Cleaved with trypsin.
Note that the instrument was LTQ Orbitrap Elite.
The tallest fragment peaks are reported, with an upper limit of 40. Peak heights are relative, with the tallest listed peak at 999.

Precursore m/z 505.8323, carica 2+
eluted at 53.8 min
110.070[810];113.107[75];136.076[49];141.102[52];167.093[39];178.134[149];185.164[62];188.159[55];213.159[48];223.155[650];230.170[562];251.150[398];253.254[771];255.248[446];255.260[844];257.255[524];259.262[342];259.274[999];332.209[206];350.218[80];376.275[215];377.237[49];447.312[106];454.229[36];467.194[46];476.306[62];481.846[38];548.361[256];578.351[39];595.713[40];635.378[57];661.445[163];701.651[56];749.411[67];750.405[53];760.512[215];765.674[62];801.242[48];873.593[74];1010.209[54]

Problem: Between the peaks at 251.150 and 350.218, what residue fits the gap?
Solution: Gap: 99.068 | Match: valine (V) | Residue mass: 99.068

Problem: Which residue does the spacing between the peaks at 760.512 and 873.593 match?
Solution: Delta = 113.081; match: leucine or isoleucine (L/I) (residue mass 113.084).

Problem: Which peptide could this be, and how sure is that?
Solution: HLVLTAK(+229.16)
Est. probability: 99%
Not ruled out: n/a

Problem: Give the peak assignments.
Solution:
110.070 immonium H
223.155 a2
230.170 whole tag
251.150 b2
548.361 y3
760.512 y5
376.275 y1
332.209 b3-H2O
661.445 y4
447.312 y2
350.218 b3
873.593 y6

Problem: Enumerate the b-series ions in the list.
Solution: b2 and b3.